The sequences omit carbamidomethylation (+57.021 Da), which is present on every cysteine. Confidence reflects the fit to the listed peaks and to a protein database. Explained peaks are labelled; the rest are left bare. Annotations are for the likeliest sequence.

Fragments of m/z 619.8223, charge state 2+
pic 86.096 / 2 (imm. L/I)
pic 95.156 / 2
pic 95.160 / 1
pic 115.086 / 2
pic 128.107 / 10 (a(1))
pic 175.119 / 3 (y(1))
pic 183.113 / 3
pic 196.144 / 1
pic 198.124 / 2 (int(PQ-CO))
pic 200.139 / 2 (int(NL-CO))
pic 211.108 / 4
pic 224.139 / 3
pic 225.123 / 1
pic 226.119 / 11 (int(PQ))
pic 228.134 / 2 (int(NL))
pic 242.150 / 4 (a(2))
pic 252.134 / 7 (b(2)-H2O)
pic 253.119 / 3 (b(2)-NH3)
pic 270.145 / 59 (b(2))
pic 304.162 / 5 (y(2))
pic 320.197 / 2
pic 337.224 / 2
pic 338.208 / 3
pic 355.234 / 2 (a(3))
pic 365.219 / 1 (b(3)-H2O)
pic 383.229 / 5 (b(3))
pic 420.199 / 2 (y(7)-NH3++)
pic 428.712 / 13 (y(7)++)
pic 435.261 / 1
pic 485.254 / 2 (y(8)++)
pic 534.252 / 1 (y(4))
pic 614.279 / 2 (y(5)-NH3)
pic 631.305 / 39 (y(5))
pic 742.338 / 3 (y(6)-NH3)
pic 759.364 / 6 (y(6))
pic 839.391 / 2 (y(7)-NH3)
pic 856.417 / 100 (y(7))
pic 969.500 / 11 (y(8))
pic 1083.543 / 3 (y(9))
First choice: (ac)-LNLPQPTEER, probability 0.80
Precursor neutral mass: 1237.630 Da

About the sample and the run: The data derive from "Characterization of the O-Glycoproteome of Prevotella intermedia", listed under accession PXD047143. Taxonomy: Prevotella intermedia ATCC 25611 = DSM 20706. Sample conditions: strain: ATCC 25611. Digestion was done with trypsin. The spectra come from Orbitrap Fusion Lumos, and fragmentation was by HCD.